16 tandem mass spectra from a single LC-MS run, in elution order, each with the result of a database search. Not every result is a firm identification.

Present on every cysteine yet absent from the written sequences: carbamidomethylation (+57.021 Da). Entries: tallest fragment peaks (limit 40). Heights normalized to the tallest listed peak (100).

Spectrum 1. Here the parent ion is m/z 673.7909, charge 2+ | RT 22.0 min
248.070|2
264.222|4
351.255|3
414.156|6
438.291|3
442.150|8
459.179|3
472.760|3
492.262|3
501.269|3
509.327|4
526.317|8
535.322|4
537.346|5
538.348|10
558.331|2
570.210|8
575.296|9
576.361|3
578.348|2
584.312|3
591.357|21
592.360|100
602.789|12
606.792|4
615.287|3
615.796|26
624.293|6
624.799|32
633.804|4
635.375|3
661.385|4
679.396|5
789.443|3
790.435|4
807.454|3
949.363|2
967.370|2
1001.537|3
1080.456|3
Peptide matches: {"SCGHQTS[Phospho]ASSLK[Label:2H(4)]": 0.75, "SCGHQT[Phospho]SASSLK[Label:2H(4)]": 0.20}
Too few site-determining ions to place the modification firmly.
Protein match: Ras-related GTP-binding protein C (RRAGC, Q9HB90); Organism: Homo sapiens
Fragment annotation, taking the likeliest candidate:
ion	m/z
precursor-98^2	624.799
b5	570.210
b4	442.150
a4	414.156
y7-98	679.396
y2	264.222
y5	509.327
y3	351.255
y9-98^2	472.760
y10-98	1001.537
y10-98^2	501.269
y4	438.291
y8-98	807.454
y6-98	578.348
b2	248.070

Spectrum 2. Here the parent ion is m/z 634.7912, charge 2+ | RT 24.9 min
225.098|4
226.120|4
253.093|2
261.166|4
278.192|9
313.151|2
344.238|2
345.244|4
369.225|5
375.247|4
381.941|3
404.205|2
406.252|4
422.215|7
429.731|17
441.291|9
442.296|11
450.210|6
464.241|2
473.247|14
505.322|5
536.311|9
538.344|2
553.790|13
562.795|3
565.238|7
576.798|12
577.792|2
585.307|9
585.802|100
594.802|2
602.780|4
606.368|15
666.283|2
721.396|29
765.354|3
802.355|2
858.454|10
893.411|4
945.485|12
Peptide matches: {"GS[Phospho]VSHDTVQPR[Label:13C(6)]": 0.98}
Mods: phosphorylation on S2 and a heavy SILAC label on R11; Monoisotopic mass: 1267.5654 Da; Protein match: RalBP1-associated Eps domain-containing protein 1 (REPS1, Q96D71); Organism: Homo sapiens; Residues whose order the peaks leave open: G1-V3, P10-R11
Fragment annotation:
ion	m/z
precursor-98^2	585.802
y6	721.396
y7^2	429.731
y5	606.368
y8^2	473.247
y8	945.485
y7	858.454
y2	278.192
b6-98	565.238
b5-98	450.210
y4	505.322
int SH	225.098
y3	406.252
y2-17	261.166
b9-98	893.411
b3-98	226.120
b8-98	765.354
b7-98	666.283
y8-18^2	464.241
b4-98	313.151
int HD	253.093

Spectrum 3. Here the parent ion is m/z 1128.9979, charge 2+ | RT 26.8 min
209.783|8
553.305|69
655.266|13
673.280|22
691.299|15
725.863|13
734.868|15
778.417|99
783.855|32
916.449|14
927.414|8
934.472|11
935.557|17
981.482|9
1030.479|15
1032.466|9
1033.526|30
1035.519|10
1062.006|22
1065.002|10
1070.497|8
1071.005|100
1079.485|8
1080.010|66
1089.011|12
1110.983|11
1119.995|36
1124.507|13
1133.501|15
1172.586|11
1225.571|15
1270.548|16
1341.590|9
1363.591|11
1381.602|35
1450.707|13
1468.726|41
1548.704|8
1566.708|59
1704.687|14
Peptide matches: {"SSQTGTEPGAAHTSS[Phospho]PQPSTSR[Label:13C(6)]": 0.80, "SSQTGTEPGAAHTS[Phospho]SPQPSTSR[Label:13C(6)]": 0.05}
Too few site-determining ions to place the modification firmly.
Protein match: Activating molecule in BECN1-regulated autophagy protein 1 (AMBRA1, Q9C0C7); Organism: Homo sapiens
Fragment annotation, taking the likeliest candidate:
ion	m/z
y7	778.417
y5	553.305
precursor-98^2	1080.010
y15	1566.708
y15-98	1468.726
precursor-18^2	1119.995
b15-98	1381.602
y15^2	783.855
b7-18	673.280
y11	1270.548
y15-98^2	734.868
b7	691.299
y10	1133.501
b17	1704.687
b12	1124.507
y9-98	934.472
y11-98	1172.586
y10-98	1035.519
y12	1341.590
y15-18	1548.704
y18^2	927.414

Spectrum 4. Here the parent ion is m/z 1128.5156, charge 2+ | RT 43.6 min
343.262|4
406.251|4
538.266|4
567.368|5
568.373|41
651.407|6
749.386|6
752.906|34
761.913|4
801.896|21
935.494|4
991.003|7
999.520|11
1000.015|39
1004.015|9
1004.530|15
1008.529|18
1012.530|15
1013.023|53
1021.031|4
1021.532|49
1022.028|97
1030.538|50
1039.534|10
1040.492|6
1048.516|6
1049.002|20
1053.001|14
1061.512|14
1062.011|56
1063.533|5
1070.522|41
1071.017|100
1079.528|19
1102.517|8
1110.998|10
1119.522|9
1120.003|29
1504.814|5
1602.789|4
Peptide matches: {"QGSITS[Phospho]PQANEQSVT[Phospho]PQR[Label:13C(6)]R[Label:13C(6)]": 0.70, "QGS[Phospho]ITSPQANEQSVT[Phospho]PQR[Label:13C(6)]R[Label:13C(6)]": 0.15}
Too few site-determining ions to place the modification firmly.
Protein match: Serine/arginine repetitive matrix protein 2 (SRRM2, Q9UQ35); Organism: Homo sapiens
Fragment annotation, taking the likeliest candidate:
ion	m/z
y4	568.373
y13-98^2	752.906
precursor-17^2	1120.003
y13^2	801.896
precursor-98^2	1079.528
precursor-18^2	1119.522
y5-98	651.407
y5	749.386
y13-98	1504.814
y8	1063.533
y13	1602.789
y7	935.494
y2	343.262

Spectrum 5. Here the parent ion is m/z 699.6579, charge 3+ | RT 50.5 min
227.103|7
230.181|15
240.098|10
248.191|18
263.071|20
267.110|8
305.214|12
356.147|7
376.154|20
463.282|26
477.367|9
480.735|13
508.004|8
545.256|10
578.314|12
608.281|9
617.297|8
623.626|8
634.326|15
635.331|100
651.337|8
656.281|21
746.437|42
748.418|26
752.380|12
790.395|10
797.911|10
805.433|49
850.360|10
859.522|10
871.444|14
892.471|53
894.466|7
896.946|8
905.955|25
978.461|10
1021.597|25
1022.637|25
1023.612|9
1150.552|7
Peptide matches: {"STS[Phospho]FR[Label:13C(6)]QGPEESGLGDGTGPK[Label:2H(4)]": 0.85, "S[Phospho]TSFR[Label:13C(6)]QGPEESGLGDGTGPK[Label:2H(4)]": 0.10}
Too few site-determining ions to place the modification firmly.
Mods: phosphorylation on S3, a heavy SILAC label on R5 and a SILAC label on K20; Monoisotopic mass: 2095.9457 Da; Protein match: Unconventional myosin-XVIIIa (MYO18A, Q92614); Organism: Homo sapiens; Residues whose order the peaks leave open: S1-S3, R5-G7, G16-T17, P19-K20
Fragment annotation, taking the likeliest candidate:
ion	m/z
y7	635.331
y10	892.471
y9	805.433
y8	748.418
y5	463.282
y18-98^2	905.955
y2	248.191
y2-18	230.181
y17^2	871.444
y3	305.214
b7-98	752.380
y6	578.314
y16^2	797.911
b7	850.360
int PE	227.103
y12	1150.552
int PEE	356.147

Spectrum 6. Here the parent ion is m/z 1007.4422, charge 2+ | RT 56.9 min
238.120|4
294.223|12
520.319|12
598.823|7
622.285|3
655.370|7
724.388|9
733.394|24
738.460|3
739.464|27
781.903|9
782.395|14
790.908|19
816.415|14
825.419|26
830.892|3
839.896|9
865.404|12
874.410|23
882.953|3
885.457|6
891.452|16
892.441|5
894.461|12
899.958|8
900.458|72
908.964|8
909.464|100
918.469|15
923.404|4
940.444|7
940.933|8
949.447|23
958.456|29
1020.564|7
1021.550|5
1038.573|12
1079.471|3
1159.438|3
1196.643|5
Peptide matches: {"APS[Phospho]DSS[Phospho]LGTPSDGR[Label:13C(6)]PELR[Label:13C(6)]": 0.65, "APS[Phospho]DS[Phospho]SLGTPSDGR[Label:13C(6)]PELR[Label:13C(6)]": 0.30}
Too few site-determining ions to place the modification firmly.
Protein match: Cdc42-interacting protein 4 (TRIP10, Q15642); Organism: Homo sapiens
Fragment annotation, taking the likeliest candidate:
ion	m/z
precursor-98^2	958.456
y6	739.464
y14-98^2	733.394
y16-98^2	874.410
y15-98^2	790.908
y2	294.223
y9	1038.573
y4	520.319
y15^2	839.896
y12^2	655.370
y11^2	598.823
y9-18	1020.564
y11	1196.643
y9-17	1021.550
y16^2	923.404
b3-98	238.120
y15-18^2	830.892

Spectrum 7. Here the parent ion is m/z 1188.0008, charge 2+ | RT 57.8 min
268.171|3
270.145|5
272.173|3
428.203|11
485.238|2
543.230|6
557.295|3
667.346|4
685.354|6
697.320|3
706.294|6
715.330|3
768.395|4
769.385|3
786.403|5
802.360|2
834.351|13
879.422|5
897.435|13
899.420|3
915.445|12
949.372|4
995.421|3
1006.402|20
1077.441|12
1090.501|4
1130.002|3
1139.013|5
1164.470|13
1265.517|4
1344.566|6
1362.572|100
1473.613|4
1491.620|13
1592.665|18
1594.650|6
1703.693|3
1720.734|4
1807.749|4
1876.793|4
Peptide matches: {"LSS[Phospho]LSSQTEPTSAGDQYDCSR[Label:13C(6)]": 0.50, "LS[Phospho]SLSSQTEPTSAGDQYDCSR[Label:13C(6)]": 0.30, "LSSLS[Phospho]SQTEPTSAGDQYDCSR[Label:13C(6)]": 0.15}
Too few site-determining ions to place the modification firmly.
Protein match: Uncharacterized protein KIAA1671 (KIAA1671, Q9BY89); Organism: Homo sapiens
Fragment annotation, taking the likeliest candidate:
ion	m/z
y12	1362.572
y8	1006.402
y14	1592.665
y13	1491.620
y6	834.351
y10	1164.470
b9-98	915.445
y9	1077.441
y3	428.203
y4	543.230
b7-98	685.354
y5	706.294
y12-18	1344.566
b3-98	270.145
b8-98	786.403
precursor-98^2	1139.013
y11	1265.517
y17-18	1876.793
y13-18	1473.613
y16	1807.749
y7	949.372
y15	1720.734
y2	268.171
y15-17	1703.693
b6-98	557.295
b9-18	995.421

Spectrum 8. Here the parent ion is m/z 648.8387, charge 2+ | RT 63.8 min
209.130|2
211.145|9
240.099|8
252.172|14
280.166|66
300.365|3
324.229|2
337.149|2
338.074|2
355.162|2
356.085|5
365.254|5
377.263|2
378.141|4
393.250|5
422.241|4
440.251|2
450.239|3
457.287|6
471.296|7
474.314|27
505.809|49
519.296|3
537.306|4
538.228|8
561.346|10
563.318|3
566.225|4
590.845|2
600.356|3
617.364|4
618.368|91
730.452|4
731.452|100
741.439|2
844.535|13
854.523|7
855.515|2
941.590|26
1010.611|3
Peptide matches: {"STS[Phospho]PIIGSPPVR[Label:13C(6)]": 0.95}
Mods: phosphorylation on S3 and a heavy SILAC label on R12; Monoisotopic mass: 1295.6582 Da; Protein match: Protein PAT1 homolog 1 (PATL1, Q86TB9); Organism: Homo sapiens; Residues whose order the peaks leave open: S1-S3, P10-R12
Fragment annotation:
ion	m/z
y7	731.452
y6	618.368
y10-98^2	505.809
y4	474.314
y9	941.590
y8	844.535
y5	561.346
int PI	211.145
a5	538.228
y9^2	471.296
y4-17	457.287
b3	356.085
int S[Phospho]PI	378.141
b5	566.225
y10-98	1010.611
y6-18	600.356
y3	377.263
b4-98	355.162
b3-18	338.074
int PII	324.229

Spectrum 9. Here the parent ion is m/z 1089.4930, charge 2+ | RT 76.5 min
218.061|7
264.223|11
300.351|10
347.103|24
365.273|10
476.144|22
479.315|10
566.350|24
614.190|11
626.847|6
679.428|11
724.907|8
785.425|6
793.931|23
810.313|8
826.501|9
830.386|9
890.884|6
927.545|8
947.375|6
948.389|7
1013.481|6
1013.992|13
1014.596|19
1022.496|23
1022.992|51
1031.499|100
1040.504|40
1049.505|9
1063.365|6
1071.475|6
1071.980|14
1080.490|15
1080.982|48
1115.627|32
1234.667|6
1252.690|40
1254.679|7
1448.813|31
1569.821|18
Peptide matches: {"CGEESS[Phospho]PVHTSTFLSNTLK[Label:2H(4)]": 0.80, "CGEES[Phospho]SPVHTSTFLSNTLK[Label:2H(4)]": 0.20}
Too few site-determining ions to place the modification firmly.
Protein match: Zinc finger protein 644 (ZNF644, Q9H582); Organism: Homo sapiens
Fragment annotation, taking the likeliest candidate:
ion	m/z
precursor-17^2	1080.982
precursor-98^2	1040.504
y11	1252.690
y10	1115.627
y13	1448.813
y5	566.350
b3	347.103
b4	476.144
y9	1014.596
precursor-18^2	1080.490
y6	679.428
y2	264.223
y3	365.273
y4	479.315
y7	826.501
y8	927.545
y13^2	724.907
b2	218.061
y11^2	626.847
y11-18	1234.667
b9	1063.365

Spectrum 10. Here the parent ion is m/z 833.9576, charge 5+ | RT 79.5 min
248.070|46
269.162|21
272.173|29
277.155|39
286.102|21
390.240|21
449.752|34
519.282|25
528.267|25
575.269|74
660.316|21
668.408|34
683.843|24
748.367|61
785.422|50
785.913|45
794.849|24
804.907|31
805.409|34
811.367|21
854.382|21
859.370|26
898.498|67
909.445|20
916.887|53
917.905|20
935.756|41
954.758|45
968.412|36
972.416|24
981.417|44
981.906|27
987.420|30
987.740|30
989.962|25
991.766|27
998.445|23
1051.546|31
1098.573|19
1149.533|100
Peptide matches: {"LK[Label:2H(4)]DLGHPVEEEDELES[Phospho]GDQEDEDDESEDPGK[Label:2H(4)]DLDHI": 0.90}
Mods: a SILAC label on K2, phosphorylation on S16 and a SILAC label on K31; Monoisotopic mass: 4164.7420 Da; Protein match: General vesicular transport factor p115 (USO1, O60763); Organism: Homo sapiens; Residues whose order the peaks leave open: L1-H6, P7-D12, E15-Q19, D23-D28, P29-D34, H35-I36
Fragment annotation:
ion	m/z
y8	898.498
b13^2	748.367
y16^2	916.887
y17^2	981.417
y8^2	449.752
b6	668.408
b14^2 M+1	805.409
b14^2	804.907
y15^2	859.370
b18-98^2	989.962
y14^2	794.849
b12^2	683.843
y2	269.162

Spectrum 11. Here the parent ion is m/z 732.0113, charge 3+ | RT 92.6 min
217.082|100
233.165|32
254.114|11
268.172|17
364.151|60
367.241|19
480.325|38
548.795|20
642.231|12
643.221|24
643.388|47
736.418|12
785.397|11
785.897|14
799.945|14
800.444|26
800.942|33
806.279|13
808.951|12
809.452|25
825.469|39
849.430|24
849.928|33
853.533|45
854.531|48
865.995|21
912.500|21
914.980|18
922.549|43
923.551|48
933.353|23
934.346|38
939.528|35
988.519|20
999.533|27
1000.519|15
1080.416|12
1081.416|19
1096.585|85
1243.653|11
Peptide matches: {"QR[Label:13C(6)]S[Phospho]SDYQFPSSPFTDTLK[Label:2H(4)]": 0.55, "QR[Label:13C(6)]SS[Phospho]DYQFPSSPFTDTLK[Label:2H(4)]": 0.30}
Too few site-determining ions to place the modification firmly.
Protein match: Protein TASOR (TASOR, Q9UK61); Organism: Homo sapiens
Fragment annotation, taking the likeliest candidate:
ion	m/z
y10	1096.585
int FTD	364.151
y7	825.469
b7-17	934.346
y9	999.533
b5-17	643.221
b7-18	933.353
y8	912.500
y10^2	548.795
b8-17	1081.416
b6-17	806.279
b5-18	642.231
y11	1243.653

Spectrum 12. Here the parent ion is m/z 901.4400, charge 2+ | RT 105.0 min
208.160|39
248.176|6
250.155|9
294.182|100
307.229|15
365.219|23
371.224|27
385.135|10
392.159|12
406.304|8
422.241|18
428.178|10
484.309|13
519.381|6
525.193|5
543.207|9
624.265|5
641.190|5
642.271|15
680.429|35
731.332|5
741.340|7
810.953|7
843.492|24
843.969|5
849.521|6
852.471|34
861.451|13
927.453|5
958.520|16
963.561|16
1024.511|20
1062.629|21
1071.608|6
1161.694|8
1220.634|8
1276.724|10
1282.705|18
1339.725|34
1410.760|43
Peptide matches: {"S[Phospho]ATDADVVNSGWLVVGK[Label:2H(4)]": 0.85, "SAT[Phospho]DADVVNSGWLVVGK[Label:2H(4)]": 0.15}
Too few site-determining ions to place the modification firmly.
Mods: phosphorylation on S1 and a SILAC label on K17; Monoisotopic mass: 1800.8597 Da; Protein match: Golgi-specific brefeldin A-resistance guanine nucleotide exchange factor 1 (GBF1, Q92538); Organism: Homo sapiens; Residues whose order the peaks leave open: S1-A5, S10-W12, G16-K17
Fragment annotation, taking the likeliest candidate:
ion	m/z
y2	208.160
y10	1062.629
y9	963.561
y3	307.229
b7-98	642.271
y12	1276.724
b5-98	428.178
b6-98	543.207
y11	1161.694
y4	406.304
b8-98	741.340
y8	849.521
y5	519.381
b6	641.190

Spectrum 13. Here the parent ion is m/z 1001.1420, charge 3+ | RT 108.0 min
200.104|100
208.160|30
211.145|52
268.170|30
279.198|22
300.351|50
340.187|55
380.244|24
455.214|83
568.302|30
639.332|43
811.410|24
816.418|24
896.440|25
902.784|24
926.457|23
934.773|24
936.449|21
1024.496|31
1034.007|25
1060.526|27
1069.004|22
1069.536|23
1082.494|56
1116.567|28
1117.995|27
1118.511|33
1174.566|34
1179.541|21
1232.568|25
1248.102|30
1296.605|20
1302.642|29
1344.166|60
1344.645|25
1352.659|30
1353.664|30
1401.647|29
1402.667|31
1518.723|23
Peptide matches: {"AQPLEDLAGFTELSETSGHTQES[Phospho]LTAGK[Label:2H(4)]": 0.65, "AQPLEDLAGFTELSETSGHT[Phospho]QESLTAGK[Label:2H(4)]": 0.10, "AQPLEDLAGFTELSETS[Phospho]GHTQESLTAGK[Label:2H(4)]": 0.05}
Too few site-determining ions to place the modification firmly.
Protein match: Proliferation marker protein Ki-67 (MKI67, P46013); Organism: Homo sapiens
Fragment annotation, taking the likeliest candidate:
ion	m/z
b2	200.104
int PLED	455.214
y20^2	1082.494
int PLE	340.187
int PLEDLA	639.332
y22^2	1174.566
b10-18	1024.496
y26-98^2	1352.659
y2	208.160
int PLEDL	568.302
y26^2	1401.647
y13-98	1302.642
y21^2	1117.995
b20-18^2	1034.007
y4	380.244
y16-98^2	816.418
y26^3	934.773
y15-98	1518.723
y3	279.198
y21-98^2	1069.004
y24^2	1296.605

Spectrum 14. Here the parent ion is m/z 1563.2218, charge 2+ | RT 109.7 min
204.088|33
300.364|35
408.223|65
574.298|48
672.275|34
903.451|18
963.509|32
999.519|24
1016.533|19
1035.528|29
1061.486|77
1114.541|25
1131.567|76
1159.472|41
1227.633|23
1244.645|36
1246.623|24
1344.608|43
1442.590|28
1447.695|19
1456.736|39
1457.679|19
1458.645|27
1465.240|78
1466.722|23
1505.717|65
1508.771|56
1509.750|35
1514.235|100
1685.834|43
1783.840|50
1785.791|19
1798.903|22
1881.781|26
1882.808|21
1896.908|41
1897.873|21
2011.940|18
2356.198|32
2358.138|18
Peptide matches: {"VLLNEYNGIDLPVENPADGTR[Label:13C(6)]S[Phospho]PS[Phospho]PCK[Label:2H(4)]": 0.90}
Mods: a heavy SILAC label on R21, phosphorylation on S22, phosphorylation on S24 and a SILAC label on K27; Monoisotopic mass: 3124.4223 Da; Protein match: PR domain zinc finger protein 2 (PRDM2, Q13029); Organism: Homo sapiens; Residues whose order the peaks leave open: V1-G8, P12-N15, P16-D18, G19-S22, P23-S24, P25-K27
Fragment annotation:
ion	m/z
precursor-98^2	1514.235
y9-98	1061.486
b10	1131.567
y3	408.223
y16-98	1783.840
y5-98	574.298
y12-98	1344.608
y17-98	1896.908
y9	1159.472
b11	1244.645
y5	672.275
b22-98	2356.198
y12	1442.590
y13-98	1458.645
y16	1881.781
b10-17	1114.541
b9-17	999.519
b11-17	1227.633
b9	1016.533
b8	903.451
y18-98	2011.940

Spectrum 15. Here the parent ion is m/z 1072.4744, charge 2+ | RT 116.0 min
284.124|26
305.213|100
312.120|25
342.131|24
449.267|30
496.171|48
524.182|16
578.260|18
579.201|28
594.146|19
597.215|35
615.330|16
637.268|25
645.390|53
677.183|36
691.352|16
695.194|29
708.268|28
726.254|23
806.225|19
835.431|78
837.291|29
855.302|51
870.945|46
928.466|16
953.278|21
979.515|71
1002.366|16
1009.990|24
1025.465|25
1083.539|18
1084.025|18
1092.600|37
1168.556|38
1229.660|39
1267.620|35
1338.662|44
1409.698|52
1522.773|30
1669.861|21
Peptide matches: {"GSM[Oxidation]S[Phospho]YLAAVEEEVEESSVK[Label:2H(4)]": 0.55, "GS[Phospho]M[Oxidation]SYLAAVEEEVEESSVK[Label:2H(4)]": 0.35}
Too few site-determining ions to place the modification firmly.
Protein match: Nesprin-2 (SYNE2, Q8WXH0); Organism: Homo sapiens
Fragment annotation, taking the likeliest candidate:
ion	m/z
y13	1409.698
y12	1338.662
y10	1168.556
y11	1267.620
y14	1522.773
b6-98	637.268
b5-98	524.182

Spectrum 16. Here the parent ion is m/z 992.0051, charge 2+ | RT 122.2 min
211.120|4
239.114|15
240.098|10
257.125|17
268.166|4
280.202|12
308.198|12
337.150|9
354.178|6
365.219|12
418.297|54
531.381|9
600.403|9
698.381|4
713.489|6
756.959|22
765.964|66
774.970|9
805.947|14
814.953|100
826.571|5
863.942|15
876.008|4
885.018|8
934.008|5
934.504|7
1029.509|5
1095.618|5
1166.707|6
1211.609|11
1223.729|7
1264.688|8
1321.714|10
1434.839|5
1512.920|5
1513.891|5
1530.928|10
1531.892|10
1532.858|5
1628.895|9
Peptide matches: {"QQPPLGPS[Phospho]SSLLS[Phospho]LPGLK[Label:2H(4)]": 0.40, "QQPPLGPSS[Phospho]SLLS[Phospho]LPGLK[Label:2H(4)]": 0.30, "QQPPLGPSSS[Phospho]LLS[Phospho]LPGLK[Label:2H(4)]": 0.25}
Too few site-determining ions to place the modification firmly.
Protein match: TBC1 domain family member 10B (TBC1D10B, Q4KMP7); Organism: Homo sapiens
Fragment annotation, taking the likeliest candidate:
ion	m/z
y16-98^2	814.953
y4	418.297
b2	257.125
y16^2	863.942
b2-18	239.114
int PPL	308.198
int PPLG	365.219
b2-17	240.098
y13-98	1321.714
y6-98	600.403
b3-17	337.150
y16-98	1628.895
y5	531.381
y12-98	1264.688
y7-98	713.489
b3	354.178
y8-98	826.571
int PLG	268.166
y6	698.381

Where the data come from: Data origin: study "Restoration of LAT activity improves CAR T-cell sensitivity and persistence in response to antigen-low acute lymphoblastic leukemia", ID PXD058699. Species of origin: Homo sapiens. Sample conditions: strain: Jurkat (CD22BBz CAR clone) co-incubated with NALM6; material: cells; time: 15 min co-incubation; extract: phosphopeptides (TiO2 and Fe-NTA enrichment); fraction: high pH fraction 11. Protein digestion was performed with trypsin. The peptide ions were fragmented by HCD; the mass spectrometer was Q Exactive HF-X.